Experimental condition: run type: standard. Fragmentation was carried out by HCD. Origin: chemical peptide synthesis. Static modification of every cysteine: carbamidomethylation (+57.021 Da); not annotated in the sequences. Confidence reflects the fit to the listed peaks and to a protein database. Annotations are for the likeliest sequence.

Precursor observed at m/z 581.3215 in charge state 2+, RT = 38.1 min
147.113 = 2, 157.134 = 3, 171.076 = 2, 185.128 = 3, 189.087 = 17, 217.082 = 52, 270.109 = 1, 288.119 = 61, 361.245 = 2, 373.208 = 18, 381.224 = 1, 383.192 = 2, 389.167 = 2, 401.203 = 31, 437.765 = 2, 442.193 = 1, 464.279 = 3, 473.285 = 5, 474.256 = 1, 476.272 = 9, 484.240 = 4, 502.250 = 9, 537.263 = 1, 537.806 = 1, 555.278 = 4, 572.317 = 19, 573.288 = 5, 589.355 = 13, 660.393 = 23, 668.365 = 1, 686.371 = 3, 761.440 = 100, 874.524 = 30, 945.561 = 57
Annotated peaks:
mz,ion
147.113,y1 +K
361.245,y3 +TL
476.272,y4 +D
589.355,y5 +L
660.393,y6 +A
761.440,y7 +T
381.224,y7^2+
874.524,y8 +I
437.765,y8^2+
945.561,y9 +A
473.285,y9^2+
537.806,y10^2+ +E
217.082,b2 +SE
288.119,b3 +A
401.203,b4 +I
502.250,b5 +T
573.288,b6 +A
686.371,b7 +L
464.279,y9-H2O^2+
270.109,b3-H2O
383.192,b4-H2O
484.240,b5-H2O
555.278,b6-H2O
668.365,b7-H2O
189.087,a2
373.208,a4
474.256,a5
572.317,precursor-H2O^2+
157.134,AI-CO internal
185.128,AI internal
Possible peptides:
1. SEAITALDTLK - very high
Modified residues: none
Mass error: -0.4 ppm
Explained intensity: 99%
Bonds covered: 9 of 10
Precursor neutral mass: 1160.628 Da
Order not shown by the fragments: T9-L10